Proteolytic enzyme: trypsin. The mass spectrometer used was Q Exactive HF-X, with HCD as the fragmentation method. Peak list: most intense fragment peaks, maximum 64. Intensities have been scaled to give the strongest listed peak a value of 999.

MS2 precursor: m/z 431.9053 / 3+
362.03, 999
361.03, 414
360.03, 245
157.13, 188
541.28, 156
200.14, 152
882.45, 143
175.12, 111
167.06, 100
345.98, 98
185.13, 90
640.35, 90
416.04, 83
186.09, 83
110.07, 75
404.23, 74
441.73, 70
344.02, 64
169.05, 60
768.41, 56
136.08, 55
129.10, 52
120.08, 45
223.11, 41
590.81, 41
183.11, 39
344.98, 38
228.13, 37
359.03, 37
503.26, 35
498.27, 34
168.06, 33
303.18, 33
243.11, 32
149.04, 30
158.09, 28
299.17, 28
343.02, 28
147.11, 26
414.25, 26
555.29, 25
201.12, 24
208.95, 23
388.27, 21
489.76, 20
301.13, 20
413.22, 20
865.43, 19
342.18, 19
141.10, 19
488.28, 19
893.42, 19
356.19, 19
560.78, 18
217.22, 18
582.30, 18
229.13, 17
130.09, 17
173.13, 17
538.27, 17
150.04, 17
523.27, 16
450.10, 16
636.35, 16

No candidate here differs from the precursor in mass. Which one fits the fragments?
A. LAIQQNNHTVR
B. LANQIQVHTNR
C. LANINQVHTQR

C
Matches among the b and y ions: 4 for A, 6 for B and 13 for C.

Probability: 99%
What each peak is: a2 = 157.13, y4 = 541.28, y7 = 882.45, y1 = 175.12, b2 = 185.13, y5 = 640.35, immonium H = 110.07, y3 = 404.23, y7^2+ = 441.73, y6 = 768.41, y10^2+ = 590.81, y8^2+ = 498.27, y2 = 303.18, y1-17 = 158.09, b3 = 299.17, y9^2+ = 555.29, y8-17^2+ = 489.76, y7-17 = 865.43, internal NIN = 342.18, internal INQ = 356.19, y10-17^2+ = 582.30, y4-18 = 523.27